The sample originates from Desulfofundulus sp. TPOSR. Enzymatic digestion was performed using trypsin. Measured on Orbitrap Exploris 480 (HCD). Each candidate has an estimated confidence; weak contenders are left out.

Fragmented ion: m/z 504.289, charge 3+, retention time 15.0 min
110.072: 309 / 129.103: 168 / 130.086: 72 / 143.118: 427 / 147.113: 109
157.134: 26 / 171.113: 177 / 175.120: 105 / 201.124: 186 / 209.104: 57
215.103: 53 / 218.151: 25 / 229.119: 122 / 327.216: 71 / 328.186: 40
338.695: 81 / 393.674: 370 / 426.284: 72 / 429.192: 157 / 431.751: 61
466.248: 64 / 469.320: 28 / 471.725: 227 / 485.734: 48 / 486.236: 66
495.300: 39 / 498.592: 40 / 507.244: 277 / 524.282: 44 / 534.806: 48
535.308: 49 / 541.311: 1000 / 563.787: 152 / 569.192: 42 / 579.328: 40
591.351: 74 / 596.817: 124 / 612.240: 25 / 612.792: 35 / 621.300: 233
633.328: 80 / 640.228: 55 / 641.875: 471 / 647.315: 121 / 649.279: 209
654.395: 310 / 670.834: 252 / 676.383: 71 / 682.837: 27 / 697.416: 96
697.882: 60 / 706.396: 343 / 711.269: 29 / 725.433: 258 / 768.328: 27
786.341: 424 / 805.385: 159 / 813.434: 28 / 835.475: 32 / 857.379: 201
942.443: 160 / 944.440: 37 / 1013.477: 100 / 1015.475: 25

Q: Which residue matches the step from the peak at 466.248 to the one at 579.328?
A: The gap amounts to 113.080; the matching residue is leucine or isoleucine (L/I) at residue mass 113.084.

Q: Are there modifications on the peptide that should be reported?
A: No, none.

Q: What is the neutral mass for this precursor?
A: 1509.845 Da [(m/z − 1.00728) × 3].

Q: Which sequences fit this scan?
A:
#1 VETLVRHPLYQR [near certain, 99%]

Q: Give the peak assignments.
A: 641.88 y10^2+ | 706.40 y11^2+ | 110.07 immonium H | 201.12 a2 | 229.12 b2 | 175.12 y1 | 338.70 y5^2+ | 591.35 y9^2+ | 676.38 y5 | 466.25 y3 | 697.88 y11-NH3^2+ | 535.31 y8^2+ isotope | 534.81 y8^2+ | 579.33 y4 | 835.48 b7 | 813.43 y6

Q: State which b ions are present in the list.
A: b2 and b7.

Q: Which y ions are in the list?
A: y1, y3, y4, y5, y6, y8, y9, y10 and y11.

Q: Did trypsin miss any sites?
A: The chain stayed uncut after R6, which makes 1.